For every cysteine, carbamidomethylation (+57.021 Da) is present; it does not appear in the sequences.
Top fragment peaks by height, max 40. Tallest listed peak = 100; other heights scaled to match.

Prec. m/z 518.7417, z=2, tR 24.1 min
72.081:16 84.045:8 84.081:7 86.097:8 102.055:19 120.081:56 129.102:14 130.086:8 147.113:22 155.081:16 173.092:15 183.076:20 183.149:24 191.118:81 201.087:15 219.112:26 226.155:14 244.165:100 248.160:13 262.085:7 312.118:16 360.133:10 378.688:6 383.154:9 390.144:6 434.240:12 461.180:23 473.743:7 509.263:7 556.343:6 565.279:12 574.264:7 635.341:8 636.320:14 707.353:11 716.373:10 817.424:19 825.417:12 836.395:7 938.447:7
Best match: EAEAAMWTK (prob. 0.99)
Intensity explained: 32% | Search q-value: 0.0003 | Source protein: Pyruvate kinase (PSYICH_LOCUS8214, A0A9P0GF63) | Location: 423-431 | Species: Psylliodes chrysocephalus | Neutral mass: 1035.469 Da
Annotation:
147.113: y(1)
183.076: b(2)-H2O
102.055: a(1)
312.118: b(3)-H2O
201.087: b(2)
173.092: a(2)
636.320: y(5)
129.102: y(1)-H2O
248.160: y(2)
565.279: y(4)
434.240: y(3)
707.353: y(6)
383.154: b(4)-H2O
130.086: y(1)-NH3
84.045: Imm-E-H2O
84.081: Imm-K-NH3
836.395: y(7)

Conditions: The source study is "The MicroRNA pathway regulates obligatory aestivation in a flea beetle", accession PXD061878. Biological source: Psylliodes chrysocephalus. Experimental condition: material: whole body, adult females (pool of 4). Cleaved with trypsin. Spectra were acquired by HCD fragmentation; the instrument was Q Exactive.